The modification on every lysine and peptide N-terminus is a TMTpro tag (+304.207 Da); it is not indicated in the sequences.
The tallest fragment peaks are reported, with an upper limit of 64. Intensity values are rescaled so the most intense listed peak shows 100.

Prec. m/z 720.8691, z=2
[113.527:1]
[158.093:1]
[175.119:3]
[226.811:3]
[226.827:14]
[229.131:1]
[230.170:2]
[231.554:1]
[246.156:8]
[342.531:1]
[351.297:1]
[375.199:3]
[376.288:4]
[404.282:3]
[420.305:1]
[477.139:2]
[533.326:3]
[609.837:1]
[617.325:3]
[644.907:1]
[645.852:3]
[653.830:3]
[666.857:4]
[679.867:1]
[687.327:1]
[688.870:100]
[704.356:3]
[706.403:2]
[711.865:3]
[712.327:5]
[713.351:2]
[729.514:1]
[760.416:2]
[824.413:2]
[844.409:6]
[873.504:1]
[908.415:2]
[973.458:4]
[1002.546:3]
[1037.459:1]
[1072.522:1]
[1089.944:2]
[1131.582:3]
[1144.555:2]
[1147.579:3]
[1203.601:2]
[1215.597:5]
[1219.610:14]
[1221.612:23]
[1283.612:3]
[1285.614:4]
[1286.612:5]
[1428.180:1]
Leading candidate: VEGM[Oxidation]SLEEAR (fairly confident, 90%)
Modifications: oxidation on M4 | Molecular formula: C53[13C]7H102N14[15N]2O22S | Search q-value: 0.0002
Peak labels: 175.119 is y1, 246.156 is y2, 375.199 is y3, 617.325 is y5, 704.356 is y6, 908.415 is y8, 1037.459 is y9, 404.282 is b1, 533.326 is b2, 824.413 is b5, 158.093 is y1-NH3, 229.131 is y2-NH3, 687.327 is y6-NH3, 973.458 is y9-CH4SO, 760.416 is b5-CH4SO, 873.504 is b6-CH4SO, 1002.546 is b7-CH4SO, 1131.582 is b8-CH4SO, 376.288 is a1, 688.870 is precursor-CH4SO++, 711.865 is precursor-H2O++

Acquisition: The proteins were cleaved with trypsin. The data come from Orbitrap Fusion Lumos.